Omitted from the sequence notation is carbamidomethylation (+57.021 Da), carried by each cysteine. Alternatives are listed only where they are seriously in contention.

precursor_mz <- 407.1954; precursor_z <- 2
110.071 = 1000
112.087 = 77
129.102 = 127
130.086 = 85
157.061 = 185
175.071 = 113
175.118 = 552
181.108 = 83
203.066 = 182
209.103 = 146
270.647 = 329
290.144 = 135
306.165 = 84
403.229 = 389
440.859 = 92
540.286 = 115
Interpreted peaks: y1 175.118; y2 290.144; y3 403.229; y4 540.286; y4++ 270.647; y5++ 306.165; b2 203.066; a2 175.071; int(AH-CO) 181.108; int(AH) 209.103; imm. H 110.071; imm. R-NH3 112.087
Putative peptide: SDAHLDR - 0.99
PTMs: none; Elemental formula: C32H52N12O13; Theoretical neutral mass: 812.3777 Da; Error: -1.8 ppm; Share of listed intensity explained: 87%; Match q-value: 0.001; Measured neutral mass: 812.376 Da; Specificity: one end was not made by the enzyme

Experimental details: Sample source (organism): Rattus norvegicus. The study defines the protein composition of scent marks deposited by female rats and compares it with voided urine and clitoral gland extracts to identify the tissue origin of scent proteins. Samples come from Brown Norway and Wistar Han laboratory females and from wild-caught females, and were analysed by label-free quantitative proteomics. Protease: trypsin.